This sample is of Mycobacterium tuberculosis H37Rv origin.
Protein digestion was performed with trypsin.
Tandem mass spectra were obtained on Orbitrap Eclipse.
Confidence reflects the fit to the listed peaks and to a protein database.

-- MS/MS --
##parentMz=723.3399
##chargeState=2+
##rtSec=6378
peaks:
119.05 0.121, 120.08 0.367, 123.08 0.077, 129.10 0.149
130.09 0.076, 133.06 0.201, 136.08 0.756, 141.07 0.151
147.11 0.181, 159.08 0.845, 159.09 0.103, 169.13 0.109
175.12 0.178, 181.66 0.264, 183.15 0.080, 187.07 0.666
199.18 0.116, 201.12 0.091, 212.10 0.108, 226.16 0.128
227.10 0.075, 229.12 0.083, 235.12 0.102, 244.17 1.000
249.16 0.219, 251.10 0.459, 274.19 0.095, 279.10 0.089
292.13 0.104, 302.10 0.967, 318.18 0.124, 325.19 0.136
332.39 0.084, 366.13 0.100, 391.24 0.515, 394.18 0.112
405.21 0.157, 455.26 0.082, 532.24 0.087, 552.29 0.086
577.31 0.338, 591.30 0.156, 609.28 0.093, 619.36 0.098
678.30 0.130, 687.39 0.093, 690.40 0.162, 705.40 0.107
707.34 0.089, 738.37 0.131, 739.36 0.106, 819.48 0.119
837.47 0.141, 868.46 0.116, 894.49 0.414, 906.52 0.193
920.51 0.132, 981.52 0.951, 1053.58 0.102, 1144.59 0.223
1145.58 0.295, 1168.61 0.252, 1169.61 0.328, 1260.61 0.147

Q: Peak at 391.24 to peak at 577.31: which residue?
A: The gap comes to 186.07. The residue that fits is tryptophan (W), residue mass 186.08.

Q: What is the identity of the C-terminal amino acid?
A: Lysine, symbol K.

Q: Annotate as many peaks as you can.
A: 147.11: y1 +K, 244.17: y2 +P, 391.24: y3 +F, 577.31: y4 +W, 690.40: y5 +I, 837.47: y6 +F, 894.49: y7 +G, 981.52: y8 +S, 1144.59: y9 +Y, 187.07: b2 +DA, 302.10: b3 +D, 129.10: y1-H2O, 130.09: y1-NH3, 226.16: y2-H2O, 159.08: a2, 251.10: internal YS, 279.10: internal DY, 292.13: internal SGF, 318.18: internal GFI, 366.13: internal DYS, 405.21: internal SGFI, 120.08: immonium F, 136.08: immonium Y, 159.09: immonium W, 1145.58: y9 M+1

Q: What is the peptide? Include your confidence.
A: DADYSGFIWFPK
Posterior probability: 99%
Alternative assignments: none

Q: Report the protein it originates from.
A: Methyltransferase domain-containing protein (Rv0839, I6X9X6), residues 144 to 155.